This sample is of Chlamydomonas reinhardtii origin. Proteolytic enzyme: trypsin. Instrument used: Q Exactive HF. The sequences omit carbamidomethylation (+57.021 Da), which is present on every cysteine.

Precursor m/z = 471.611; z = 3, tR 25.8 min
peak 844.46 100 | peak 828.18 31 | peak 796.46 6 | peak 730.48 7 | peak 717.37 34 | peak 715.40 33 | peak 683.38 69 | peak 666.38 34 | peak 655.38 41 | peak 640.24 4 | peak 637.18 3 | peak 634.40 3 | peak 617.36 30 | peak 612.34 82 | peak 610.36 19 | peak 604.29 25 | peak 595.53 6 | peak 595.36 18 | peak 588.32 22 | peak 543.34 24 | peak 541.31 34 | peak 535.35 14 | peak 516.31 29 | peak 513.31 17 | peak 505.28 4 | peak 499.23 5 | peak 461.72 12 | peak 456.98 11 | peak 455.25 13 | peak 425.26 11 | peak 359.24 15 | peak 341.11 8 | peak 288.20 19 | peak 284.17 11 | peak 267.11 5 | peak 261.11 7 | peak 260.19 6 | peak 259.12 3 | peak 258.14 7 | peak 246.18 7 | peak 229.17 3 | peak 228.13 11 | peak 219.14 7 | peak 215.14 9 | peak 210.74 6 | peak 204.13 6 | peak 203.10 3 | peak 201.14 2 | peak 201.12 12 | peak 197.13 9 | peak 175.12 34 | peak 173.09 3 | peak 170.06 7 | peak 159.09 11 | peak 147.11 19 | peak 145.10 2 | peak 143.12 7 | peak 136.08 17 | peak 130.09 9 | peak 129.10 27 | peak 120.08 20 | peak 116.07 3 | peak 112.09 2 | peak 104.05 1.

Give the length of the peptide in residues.
14 residues long.

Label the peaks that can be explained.
147.11  y1
246.18  y2
516.31  y5
617.36  y6
541.31  b5
612.34  b6
683.38  b7
796.46  b8
129.10  y1-H2O
130.09  y1-NH3
513.31  a5
655.38  a7
112.09  immonium R-NH3

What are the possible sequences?
RAEALAALTAAQVK
Estimated probability: 99%

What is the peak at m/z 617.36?
m/z 617.36 is y6: the last 6 residues (TAAQVK), charge 1+.

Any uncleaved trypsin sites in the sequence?
Yes: after R1 (1 in all).

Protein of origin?
Uncharacterized protein (CHLRE_16g684250v5, A0A2K3CUU7), residues 943 to 956.

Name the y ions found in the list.
y1, y2, y5 and y6.